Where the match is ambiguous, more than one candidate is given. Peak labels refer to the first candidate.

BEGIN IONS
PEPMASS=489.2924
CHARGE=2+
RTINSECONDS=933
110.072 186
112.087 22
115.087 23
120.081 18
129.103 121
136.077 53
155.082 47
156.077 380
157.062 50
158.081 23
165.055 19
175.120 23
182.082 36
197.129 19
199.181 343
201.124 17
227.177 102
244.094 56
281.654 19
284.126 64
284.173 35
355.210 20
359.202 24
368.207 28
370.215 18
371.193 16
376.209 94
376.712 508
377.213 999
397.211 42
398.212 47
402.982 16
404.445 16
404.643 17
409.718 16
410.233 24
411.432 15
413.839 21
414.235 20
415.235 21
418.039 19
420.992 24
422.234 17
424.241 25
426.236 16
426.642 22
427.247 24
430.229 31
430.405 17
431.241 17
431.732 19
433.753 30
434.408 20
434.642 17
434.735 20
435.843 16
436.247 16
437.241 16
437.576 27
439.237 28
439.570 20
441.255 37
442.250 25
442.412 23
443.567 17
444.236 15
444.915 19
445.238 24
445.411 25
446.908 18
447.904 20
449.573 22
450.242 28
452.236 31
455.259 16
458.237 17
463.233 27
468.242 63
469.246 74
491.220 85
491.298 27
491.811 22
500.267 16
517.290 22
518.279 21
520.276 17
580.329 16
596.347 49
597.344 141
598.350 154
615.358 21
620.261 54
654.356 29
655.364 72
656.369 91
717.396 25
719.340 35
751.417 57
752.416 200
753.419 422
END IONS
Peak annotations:
156.077  y1 +H
284.173  y2 +K
355.210  y3 +A
597.344  y5 +EL
654.356  y6 +G
751.417  y7 +P
376.209  y7(2+)
227.177  b2 +LL
424.241  y8-NH3(2+)
199.181  a2
284.126  int PGE
371.193  int GELA
397.211  int LPGE
596.347  int PGELAK
110.072  Imm-H
Best match: LLPGELAKH, almost certain
Share of listed intensity explained: 26% | Peptide ends: one end was not made by the enzyme | Order not fixed by the main ion series: E5-L6

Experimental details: The sample was sourced from Homo sapiens. Experimental condition: material: sperm; extract: acid-extracted protamines, gel bands of protamine 1 and 2. Protease used: chymotrypsin. Recorded on Orbitrap Fusion Lumos.